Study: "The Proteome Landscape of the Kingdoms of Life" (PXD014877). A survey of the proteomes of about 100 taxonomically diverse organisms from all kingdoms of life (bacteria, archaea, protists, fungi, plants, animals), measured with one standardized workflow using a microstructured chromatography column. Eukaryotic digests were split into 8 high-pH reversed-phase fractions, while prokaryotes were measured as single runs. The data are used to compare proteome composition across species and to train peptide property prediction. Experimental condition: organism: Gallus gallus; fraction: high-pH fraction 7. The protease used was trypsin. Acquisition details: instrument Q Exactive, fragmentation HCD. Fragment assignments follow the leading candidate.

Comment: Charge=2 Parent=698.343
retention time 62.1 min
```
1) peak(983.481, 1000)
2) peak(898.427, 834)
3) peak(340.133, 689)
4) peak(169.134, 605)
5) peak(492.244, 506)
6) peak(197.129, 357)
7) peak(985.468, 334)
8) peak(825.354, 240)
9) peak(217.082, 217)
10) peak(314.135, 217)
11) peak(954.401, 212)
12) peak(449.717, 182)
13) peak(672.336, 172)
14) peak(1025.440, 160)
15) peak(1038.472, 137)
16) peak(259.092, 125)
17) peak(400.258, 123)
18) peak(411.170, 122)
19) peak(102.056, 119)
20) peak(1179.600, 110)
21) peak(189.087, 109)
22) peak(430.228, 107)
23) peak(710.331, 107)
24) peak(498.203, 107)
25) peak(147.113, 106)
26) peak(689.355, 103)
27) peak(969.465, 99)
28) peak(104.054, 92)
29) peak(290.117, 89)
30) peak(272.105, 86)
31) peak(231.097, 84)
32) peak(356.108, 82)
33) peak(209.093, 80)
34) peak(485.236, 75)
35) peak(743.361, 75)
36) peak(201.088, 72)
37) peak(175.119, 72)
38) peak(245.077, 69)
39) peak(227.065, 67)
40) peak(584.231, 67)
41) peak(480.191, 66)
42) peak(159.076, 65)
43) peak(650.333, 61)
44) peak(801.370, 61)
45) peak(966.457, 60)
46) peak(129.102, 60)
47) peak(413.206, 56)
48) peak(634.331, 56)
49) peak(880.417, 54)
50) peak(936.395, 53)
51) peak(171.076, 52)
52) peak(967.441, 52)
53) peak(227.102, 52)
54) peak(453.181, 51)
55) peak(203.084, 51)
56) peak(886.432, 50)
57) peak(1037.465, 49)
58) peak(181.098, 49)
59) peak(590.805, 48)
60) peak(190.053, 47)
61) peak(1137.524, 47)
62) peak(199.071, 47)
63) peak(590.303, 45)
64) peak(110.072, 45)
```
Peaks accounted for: 983.481 y9, 492.244 y9++, 217.082 b2, 314.135 b3, 400.258 y4, 102.056 immonium E, 1179.600 y11, 189.087 a2, 147.113 y1, 743.361 y7, 584.231 int. PE[Methyl]NND, 966.457 y9-NH3, 129.102 y1-H2O, 413.206 b4, 886.432 y8, 590.805 y11++ M+1, 199.071 b2-H2O, 590.303 y11++
Likeliest peptide: SEPVPE[Methyl]NNDGPVK
Confidence: 80%
Competing matches: SEPVPENND[Methyl]GPVK (prob. 10%)